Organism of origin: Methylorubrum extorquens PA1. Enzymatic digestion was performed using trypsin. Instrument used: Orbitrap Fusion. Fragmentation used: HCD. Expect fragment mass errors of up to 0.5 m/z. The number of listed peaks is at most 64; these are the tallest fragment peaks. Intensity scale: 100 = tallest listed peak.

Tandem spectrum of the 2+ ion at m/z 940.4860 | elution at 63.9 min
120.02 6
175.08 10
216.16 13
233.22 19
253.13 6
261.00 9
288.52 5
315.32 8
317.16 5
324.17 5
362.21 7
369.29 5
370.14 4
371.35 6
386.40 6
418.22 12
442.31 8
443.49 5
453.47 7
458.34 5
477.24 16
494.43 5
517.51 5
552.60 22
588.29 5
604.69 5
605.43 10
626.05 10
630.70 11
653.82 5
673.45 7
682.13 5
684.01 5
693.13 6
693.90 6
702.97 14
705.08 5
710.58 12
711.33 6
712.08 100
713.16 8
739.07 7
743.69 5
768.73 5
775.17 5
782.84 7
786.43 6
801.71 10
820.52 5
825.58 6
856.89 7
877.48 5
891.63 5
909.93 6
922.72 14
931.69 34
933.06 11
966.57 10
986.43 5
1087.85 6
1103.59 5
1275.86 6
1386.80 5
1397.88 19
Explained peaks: 317.16: y3; 418.22: y4; 517.51: y5; 630.70: y6; 743.69: y7; 1087.85: y10; 1275.86: y12; 261.00: b2; 362.21: b3; 477.24: b4; 605.43: b5; 1386.80: y13-NH3; 801.71: y15-H2O²⁺; 588.29: b5-NH3; 233.22: a2; 931.69: parent-H2O²⁺
Putative IDs:
1. PYTDQSTESQILVTGIK, probability 0.99
Share of listed intensity explained: 27% | Cleavages seen: 10 of 16 | From protein: ATP synthase subunit beta (atpD, A0A1S1P256) | Neutral mass: 1878.957 Da | Cleavage: one end was not made by the enzyme